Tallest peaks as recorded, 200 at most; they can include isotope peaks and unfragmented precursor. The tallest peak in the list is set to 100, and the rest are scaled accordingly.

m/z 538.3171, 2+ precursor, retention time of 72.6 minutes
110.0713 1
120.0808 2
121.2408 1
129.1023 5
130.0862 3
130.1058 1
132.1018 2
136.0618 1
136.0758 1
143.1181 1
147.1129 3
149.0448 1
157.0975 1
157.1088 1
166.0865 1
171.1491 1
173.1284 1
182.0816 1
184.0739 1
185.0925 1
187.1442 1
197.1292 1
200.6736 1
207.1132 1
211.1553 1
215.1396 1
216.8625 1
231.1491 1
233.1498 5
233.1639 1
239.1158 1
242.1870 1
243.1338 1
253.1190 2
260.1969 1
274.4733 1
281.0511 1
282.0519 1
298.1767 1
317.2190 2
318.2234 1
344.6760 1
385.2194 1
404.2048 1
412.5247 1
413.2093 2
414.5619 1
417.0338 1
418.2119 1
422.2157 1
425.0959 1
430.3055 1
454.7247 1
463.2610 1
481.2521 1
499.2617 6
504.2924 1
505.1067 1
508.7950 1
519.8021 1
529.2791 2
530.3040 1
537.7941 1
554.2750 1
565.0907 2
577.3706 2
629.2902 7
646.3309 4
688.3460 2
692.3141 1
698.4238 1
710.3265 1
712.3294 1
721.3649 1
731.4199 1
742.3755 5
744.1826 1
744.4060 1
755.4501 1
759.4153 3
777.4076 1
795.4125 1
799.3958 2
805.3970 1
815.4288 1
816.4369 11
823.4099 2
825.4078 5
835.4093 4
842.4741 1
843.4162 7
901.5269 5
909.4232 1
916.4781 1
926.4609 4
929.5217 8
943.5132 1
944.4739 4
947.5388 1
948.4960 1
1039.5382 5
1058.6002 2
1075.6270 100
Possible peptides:
- RVQDFLGLK	50%
- RVQDFLGIK	50%
Measured neutral mass: 1074.620 Da
Ion assignments under the best match:
120.0808  imm. F
129.1023  y1-H2O
130.0862  y1-NH3
130.1058  y1-H2O isotope
147.1129  y1
242.1870  y2-H2O
260.1969  y2
317.2190  y3
318.2234  y3 isotope
430.3055  y4
481.2521  b4-H2O
499.2617  b4
577.3706  y5
646.3309  b5
731.4199  a6
759.4153  b6
816.4369  b7
901.5269  a8
929.5217  b8
1075.6270  precursor

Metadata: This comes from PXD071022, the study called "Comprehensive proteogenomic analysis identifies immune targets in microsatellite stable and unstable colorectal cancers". Organism(s): Homo sapiens. Experimental condition: material: primary tumor tissue (colon); clinical group: gastrointestinal stromal tumor; extract: HLA class I peptides (W6/32 immunoprecipitation). The spectra come from peptides that were not subjected to protease digestion. Spectra from Orbitrap Ascend.